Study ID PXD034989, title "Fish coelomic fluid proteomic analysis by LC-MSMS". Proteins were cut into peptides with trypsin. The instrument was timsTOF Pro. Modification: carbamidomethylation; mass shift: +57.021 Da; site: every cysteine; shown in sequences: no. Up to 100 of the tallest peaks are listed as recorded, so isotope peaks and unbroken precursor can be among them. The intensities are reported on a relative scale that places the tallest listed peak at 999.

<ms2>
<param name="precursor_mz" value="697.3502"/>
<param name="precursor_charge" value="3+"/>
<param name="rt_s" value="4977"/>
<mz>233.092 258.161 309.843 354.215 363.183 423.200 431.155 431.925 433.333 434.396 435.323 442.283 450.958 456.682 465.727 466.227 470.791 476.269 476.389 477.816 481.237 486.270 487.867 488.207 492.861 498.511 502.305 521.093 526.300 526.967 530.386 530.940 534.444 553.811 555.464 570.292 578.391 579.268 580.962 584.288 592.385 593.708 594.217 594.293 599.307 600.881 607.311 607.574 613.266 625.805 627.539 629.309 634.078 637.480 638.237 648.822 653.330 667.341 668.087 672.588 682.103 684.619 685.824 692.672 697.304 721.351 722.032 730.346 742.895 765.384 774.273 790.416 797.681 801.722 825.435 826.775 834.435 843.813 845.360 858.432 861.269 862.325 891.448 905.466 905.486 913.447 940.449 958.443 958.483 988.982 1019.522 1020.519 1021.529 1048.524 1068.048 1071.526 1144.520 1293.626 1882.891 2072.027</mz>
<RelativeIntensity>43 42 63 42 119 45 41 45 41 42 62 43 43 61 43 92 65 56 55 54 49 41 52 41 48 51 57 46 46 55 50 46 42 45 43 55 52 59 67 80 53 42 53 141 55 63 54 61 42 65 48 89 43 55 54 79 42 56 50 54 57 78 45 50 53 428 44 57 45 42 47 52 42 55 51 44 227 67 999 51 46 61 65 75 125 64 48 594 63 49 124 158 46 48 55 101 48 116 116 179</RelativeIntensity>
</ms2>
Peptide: LEDRTDDILNALNMISEK
Confidence: 0.99
Could also be: -
PTMs: none; Share of listed intensity explained: 40%; Cleavages seen: 10 of 17; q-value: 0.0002; Observed mass: 2089.029 Da
Fragment ions: 363.183 -> y3, 476.269 -> y4, 488.207 -> internal DRTD, 584.288 -> b10-H2O++, 607.311 -> y5, 721.351 -> y6, 834.435 -> y7, 845.360 -> b7, 858.432 -> y15-NH3++, 905.486 -> y8, 958.443 -> b8, 988.982 -> y17++, 1019.522 -> y9, 1020.519 -> y9 isotope, 1021.529 -> y9 2nd isotope, 1071.526 -> b9